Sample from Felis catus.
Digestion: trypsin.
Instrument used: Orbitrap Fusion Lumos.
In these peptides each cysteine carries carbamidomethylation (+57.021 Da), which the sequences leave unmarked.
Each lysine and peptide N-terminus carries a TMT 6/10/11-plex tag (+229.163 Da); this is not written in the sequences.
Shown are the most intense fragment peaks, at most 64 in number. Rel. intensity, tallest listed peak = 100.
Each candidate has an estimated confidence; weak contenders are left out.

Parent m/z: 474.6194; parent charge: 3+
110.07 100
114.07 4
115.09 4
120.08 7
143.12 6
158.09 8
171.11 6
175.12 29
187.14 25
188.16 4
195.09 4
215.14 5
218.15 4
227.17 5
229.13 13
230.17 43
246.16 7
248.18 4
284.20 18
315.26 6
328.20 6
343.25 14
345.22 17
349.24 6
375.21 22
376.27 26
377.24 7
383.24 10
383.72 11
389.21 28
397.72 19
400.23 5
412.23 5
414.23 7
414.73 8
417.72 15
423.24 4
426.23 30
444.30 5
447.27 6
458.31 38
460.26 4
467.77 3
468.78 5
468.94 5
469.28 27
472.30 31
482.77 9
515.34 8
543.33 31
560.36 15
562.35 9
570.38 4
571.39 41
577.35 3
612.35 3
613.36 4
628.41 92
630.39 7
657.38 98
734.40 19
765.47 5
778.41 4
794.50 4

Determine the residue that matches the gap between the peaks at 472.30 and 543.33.
Gap: 71.03 | Match: alanine (A) | Residue mass: 71.04

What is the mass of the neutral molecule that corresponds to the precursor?
Neutral mass = 3 × (m/z − 1.00728) = 1420.836 Da.

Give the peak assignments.
y(1) 175.12, y(2) 246.16, y(3) 345.22, y(4) 458.31, y(5) 571.39, y(6) 628.41, y(7) 765.47, y(7)^2 383.24, b(1) 343.25, b(2) 472.30, b(3) 543.33, b(4) 657.38, b(5)^2 397.72, b(6)^2 426.23, b(7)^2 482.77, y(1)-NH3 158.09, y(2)-NH3 229.13, y(3)-NH3 328.20, b(5)-NH3^2 389.21, b(6)-NH3^2 417.72, a(1) 315.26, a(2) 444.30, a(3) 515.34, p-NH3^3 468.94, GL-CO internal 143.12, GL internal 171.11, HG internal 195.09, LL internal 227.17, GLL internal 284.20, imm H 110.07, tag ion 230.17

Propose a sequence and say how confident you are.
{"LEANHGLLVAR": 0.99}

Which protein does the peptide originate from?
Caveolae associated protein 3 (CAVIN3, A0ABI7YX38), residues 109 to 119.

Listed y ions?
y1, y2, y3, y4, y5, y6 and y7.